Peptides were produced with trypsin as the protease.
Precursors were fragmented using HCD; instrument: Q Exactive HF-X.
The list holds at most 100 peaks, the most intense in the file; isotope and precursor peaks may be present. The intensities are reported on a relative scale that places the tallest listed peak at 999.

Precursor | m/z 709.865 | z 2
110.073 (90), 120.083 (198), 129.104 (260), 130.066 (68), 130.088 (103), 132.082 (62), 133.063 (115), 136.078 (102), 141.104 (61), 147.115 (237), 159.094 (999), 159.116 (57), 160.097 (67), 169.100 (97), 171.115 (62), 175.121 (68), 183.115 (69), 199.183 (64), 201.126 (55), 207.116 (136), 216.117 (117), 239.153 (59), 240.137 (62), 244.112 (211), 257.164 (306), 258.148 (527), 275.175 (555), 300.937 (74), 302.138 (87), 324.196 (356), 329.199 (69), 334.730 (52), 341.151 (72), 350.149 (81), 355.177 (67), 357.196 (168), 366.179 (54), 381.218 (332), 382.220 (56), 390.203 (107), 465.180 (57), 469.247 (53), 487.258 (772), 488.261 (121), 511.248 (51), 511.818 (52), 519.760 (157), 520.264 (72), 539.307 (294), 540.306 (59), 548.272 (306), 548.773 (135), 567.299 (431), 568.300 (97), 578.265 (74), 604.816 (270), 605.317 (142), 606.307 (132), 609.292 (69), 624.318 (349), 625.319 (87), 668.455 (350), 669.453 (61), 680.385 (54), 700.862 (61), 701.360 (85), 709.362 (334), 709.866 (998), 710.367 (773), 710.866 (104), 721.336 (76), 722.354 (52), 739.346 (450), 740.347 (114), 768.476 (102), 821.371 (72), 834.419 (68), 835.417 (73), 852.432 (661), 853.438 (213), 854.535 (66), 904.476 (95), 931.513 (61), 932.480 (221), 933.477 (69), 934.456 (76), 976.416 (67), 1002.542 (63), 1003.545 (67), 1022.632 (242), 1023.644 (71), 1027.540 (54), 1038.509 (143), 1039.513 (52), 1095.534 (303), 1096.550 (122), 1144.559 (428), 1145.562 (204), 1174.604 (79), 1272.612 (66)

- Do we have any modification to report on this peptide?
  Yes. Modification list: cyclisation to pyroglutamate on the N-terminus.

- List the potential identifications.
    [Gln->pyro-Glu]-QVLGWLDHPDQK	0.99

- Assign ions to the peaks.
  immonium H: 110.073
y1-H2O: 129.104
y1-NH3: 130.088
y1: 147.115
immonium W: 159.094
immonium W+i: 160.097
internal-LG: 171.115
a2: 183.115
internal-GW-CO: 216.117
internal-GW: 244.112
y2-H2O: 257.164
y2-NH3: 258.148
y2: 275.175
b3: 324.196
internal-PDQ: 341.151
internal-DHP: 350.149
internal-LGW: 357.196
internal-LDH: 366.179
b4: 381.218
b4+i: 382.220
y3: 390.203
internal-DHPD: 465.180
y4-H2O: 469.247
y4: 487.258
y4+i: 488.261
y8-NH3^2: 511.248
y8^2: 519.760
y8^2+i: 520.264
a5: 539.307
a5+i: 540.306
y9^2: 548.272
y9^2+i: 548.773
b5: 567.299
b5+i: 568.300
y10^2: 604.816
y10^2+i: 605.317
y5-H2O: 606.307
y5: 624.318
y5+i: 625.319
b6: 680.385
parent-H2O^2: 700.862
parent-H2O^2+i: 701.360
parent^2: 709.866
parent^2+i: 710.367
parent^2+2i: 710.866
y6-H2O: 721.336
y6: 739.346
y6+i: 740.347
y7-H2O: 834.419
y7-H2O+i: 835.417
y7: 852.432
y7+i: 853.438
a8: 904.476
b8: 932.480
b8+i: 933.477
y8: 1038.509
y8+i: 1039.513
y9: 1095.534
b10: 1144.559
b10+i: 1145.562
b11: 1272.612

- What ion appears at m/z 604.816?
  The identity of the m/z 604.816 peak is y10^2: the last 10 residues (LGWLDHPDQK), charge 2+.